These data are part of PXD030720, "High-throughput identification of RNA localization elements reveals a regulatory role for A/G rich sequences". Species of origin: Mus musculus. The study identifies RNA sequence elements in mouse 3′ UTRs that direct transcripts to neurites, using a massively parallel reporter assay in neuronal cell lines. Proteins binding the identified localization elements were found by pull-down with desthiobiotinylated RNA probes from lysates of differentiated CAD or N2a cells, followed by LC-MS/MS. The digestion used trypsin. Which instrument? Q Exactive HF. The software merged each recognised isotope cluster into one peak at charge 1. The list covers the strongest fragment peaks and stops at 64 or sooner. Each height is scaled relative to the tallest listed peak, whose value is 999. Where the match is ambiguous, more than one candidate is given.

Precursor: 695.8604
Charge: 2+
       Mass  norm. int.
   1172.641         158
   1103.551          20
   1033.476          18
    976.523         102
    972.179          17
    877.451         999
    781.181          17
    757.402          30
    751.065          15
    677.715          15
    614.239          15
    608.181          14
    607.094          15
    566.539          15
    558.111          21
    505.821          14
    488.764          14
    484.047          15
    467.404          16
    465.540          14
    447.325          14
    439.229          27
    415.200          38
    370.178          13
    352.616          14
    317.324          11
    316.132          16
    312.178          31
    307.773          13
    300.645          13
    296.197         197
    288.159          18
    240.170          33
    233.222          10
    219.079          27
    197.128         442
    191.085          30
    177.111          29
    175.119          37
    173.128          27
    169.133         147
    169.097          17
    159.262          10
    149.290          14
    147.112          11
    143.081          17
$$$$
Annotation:
y_1	175.12
y_8	877.45
y_8 2+	439.23
y_9	976.52
y_9 2+	488.76
y_11	1172.64
b_2	219.08
b_3	316.13
b_4	415.20
a_2	191.09
PV-CO internal	169.13
PV internal	197.13
PVV internal	296.20
Proposed sequence: SMPVVPSFVASNR, 90%
PTMs: none; Elemental formula: C61H99N17O18S; Calculated mass: 1389.7075 Da; Mass error: -0.9 ppm; Matched intensity: 80%; Backbone bonds with an ion: 5 of 12; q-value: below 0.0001; Taxon: Mus musculus; Neutral mass: 1389.706 Da